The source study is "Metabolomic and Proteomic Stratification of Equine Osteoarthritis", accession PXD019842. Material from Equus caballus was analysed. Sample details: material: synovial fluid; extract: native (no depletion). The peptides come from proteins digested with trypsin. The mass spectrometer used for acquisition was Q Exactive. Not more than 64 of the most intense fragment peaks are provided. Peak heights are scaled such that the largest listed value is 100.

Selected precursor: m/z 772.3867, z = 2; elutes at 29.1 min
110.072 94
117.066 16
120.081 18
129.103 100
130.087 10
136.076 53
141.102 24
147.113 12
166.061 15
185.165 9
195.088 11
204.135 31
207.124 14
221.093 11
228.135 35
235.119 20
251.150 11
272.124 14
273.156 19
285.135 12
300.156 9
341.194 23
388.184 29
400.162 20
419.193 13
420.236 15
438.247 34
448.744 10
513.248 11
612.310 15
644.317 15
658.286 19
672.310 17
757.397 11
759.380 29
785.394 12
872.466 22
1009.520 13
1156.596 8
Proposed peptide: [Carbamidomethyl]-SKDFHLFSSPHGK 70%
Neutral mass: 1542.759 Da
Annotated peaks:
110.072 94 Imm-H
117.066 16 a1
120.081 18 Imm-F
129.103 100 y1-18
130.087 10 y1-17
136.076 53 none
141.102 24 none
147.113 12 y1
166.061 15 none
185.165 9 none
195.088 11 int. HG
204.135 31 y2
207.124 14 int. PH-28
221.093 11 none
228.135 35 none
235.119 20 int. PH
251.150 11 int. HL
272.124 14 int. SSP
273.156 19 b2
285.135 12 int. FH
300.156 9 none
341.194 23 y3
388.184 29 b3
400.162 20 int. DFH
419.193 13 int. FSSP
420.236 15 y4-18
438.247 34 y4
448.744 10 none
513.248 11 int. DFHL
612.310 15 y6
644.317 15 a5
658.286 19 none
672.310 17 b5
757.397 11 a6
759.380 29 y7
785.394 12 b6
872.466 22 y8
1009.520 13 y9
1156.596 8 y10